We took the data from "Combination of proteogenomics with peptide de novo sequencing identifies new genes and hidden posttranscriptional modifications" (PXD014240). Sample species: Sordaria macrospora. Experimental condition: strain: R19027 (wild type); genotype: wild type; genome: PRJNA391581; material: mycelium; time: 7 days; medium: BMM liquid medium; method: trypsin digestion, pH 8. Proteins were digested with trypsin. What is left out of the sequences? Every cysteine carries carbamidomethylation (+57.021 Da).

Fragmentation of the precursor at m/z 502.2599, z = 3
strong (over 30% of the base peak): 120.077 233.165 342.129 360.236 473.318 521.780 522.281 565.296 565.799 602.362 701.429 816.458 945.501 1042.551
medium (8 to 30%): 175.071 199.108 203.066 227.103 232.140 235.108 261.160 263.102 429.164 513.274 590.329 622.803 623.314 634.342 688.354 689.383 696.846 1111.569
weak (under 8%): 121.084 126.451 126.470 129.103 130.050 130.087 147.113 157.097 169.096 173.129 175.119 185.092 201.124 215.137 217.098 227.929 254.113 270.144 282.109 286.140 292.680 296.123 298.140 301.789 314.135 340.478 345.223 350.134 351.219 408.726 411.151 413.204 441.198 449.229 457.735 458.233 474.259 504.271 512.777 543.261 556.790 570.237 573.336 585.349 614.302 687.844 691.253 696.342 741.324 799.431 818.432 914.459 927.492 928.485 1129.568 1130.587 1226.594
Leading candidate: IFDSPEDVEIGRK
Conf.: 99%
Modified residues: none
Theoretical neutral mass: 1503.7569 Da
Error: +0.6 ppm
Cleavages seen: 11 of 12
From protein: alpha-1,2-Mannosidase (SMACR_03674, A0A8S9A1U4)
Ion assignments:
a2	233.165
y9^2	521.780
y5	602.362
y7	816.458
y6	701.429
internal PED	342.129
y9	1042.551
y8	945.501
y4	473.318
y10^2	565.296
y3	360.236
internal FD	263.102
internal PE	227.103
b2	261.160
internal DSPE	429.164
internal PE-CO	199.108
internal DS-CO	175.071
y10-H2O	1111.569
internal FD-CO	235.108
internal DS	203.066
y11^2	622.803
y1	147.113
internal SP	185.092
y11-H2O	1226.594
y1-H2O	129.103
internal FDS	350.134
internal SP-CO	157.097
y7-NH3	799.431
internal PEDV	441.198
internal PEDVE	570.237
y12^2	696.342
y6^2	351.219
internal SPE	314.135
y5-H2O^2	292.680
y8-H2O	927.492
y9-H2O^2	512.777
y1-NH3	130.087
internal SPE-H2O	296.123
y11-NH3^2	614.302